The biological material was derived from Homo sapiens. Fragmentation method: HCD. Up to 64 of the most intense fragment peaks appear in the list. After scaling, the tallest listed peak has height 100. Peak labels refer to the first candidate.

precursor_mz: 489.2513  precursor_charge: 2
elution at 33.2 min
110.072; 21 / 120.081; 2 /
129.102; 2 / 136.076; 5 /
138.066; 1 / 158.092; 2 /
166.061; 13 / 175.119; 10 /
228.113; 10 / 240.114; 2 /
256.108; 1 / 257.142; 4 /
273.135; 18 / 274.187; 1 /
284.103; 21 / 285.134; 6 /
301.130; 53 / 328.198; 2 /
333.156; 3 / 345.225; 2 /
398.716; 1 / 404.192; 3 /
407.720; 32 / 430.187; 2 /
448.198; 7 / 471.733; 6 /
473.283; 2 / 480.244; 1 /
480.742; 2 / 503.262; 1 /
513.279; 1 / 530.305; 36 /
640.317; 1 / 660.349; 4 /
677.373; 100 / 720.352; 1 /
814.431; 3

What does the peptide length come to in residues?
8 residues in total.

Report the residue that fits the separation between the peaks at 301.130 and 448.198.
Gap 147.068: phenylalanine (F), residue mass 147.068.

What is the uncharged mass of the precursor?
Subtract 1.00728 from the m/z and multiply the result by 2: 976.488 Da.

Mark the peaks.
175.119 = y1, 274.187 = y2, 345.225 = y3, 473.283 = y4, 530.305 = y5, 677.373 = y6, 814.431 = y7, 407.720 = y7^2, 301.130 = b2, 448.198 = b3, 158.092 = y1-17, 328.198 = y3-17, 513.279 = y5-17, 257.142 = y5-17^2, 660.349 = y6-17, 430.187 = b3-18, 273.135 = a2, 480.244 = precursor-18^2, 480.742 = precursor-17^2, 285.134 = int. HF, 333.156 = int. FGQ, 404.192 = int. FGQA, 110.072 = imm H, 120.081 = imm F, 136.076 = imm Y

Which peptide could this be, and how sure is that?
YHFGQAVR
Assignment confidence: almost certain, 99%